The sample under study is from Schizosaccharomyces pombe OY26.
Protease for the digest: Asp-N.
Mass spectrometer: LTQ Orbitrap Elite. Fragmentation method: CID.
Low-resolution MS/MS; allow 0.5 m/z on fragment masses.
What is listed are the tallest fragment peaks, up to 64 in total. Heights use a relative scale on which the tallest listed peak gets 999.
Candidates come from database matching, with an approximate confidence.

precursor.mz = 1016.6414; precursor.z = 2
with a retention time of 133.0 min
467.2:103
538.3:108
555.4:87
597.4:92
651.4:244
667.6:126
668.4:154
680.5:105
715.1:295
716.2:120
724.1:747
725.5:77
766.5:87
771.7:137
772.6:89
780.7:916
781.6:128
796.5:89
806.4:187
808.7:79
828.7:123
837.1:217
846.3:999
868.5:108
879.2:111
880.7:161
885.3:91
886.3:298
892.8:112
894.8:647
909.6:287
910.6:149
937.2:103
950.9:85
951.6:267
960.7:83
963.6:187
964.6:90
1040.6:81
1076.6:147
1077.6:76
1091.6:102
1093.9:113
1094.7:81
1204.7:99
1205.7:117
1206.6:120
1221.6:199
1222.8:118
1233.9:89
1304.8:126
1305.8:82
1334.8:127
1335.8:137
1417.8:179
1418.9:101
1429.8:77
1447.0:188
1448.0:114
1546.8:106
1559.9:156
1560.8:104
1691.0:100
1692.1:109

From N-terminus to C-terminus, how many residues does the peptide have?
Length: 18 residues.

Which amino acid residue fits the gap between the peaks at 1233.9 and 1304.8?
The two peaks differ by 70.9; this matches alanine (A), residue mass 71.0.

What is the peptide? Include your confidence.
DLLPQIQAIKLAIEKLLI
Reliability: high, 99%

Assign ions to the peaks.
597.4: y(5)-H2O; 680.5: b(6); 808.7: b(7); 846.3: y(15)++; 894.8: b(16)++; 1040.6: y(9); 1233.9: b(11); 1304.8: b(12); 1305.8: b(12) isotope; 1335.8: y(12)-NH3; 1417.8: b(13); 1418.9: b(13) isotope; 1546.8: b(14); 1691.0: y(15); 1692.1: y(15) isotope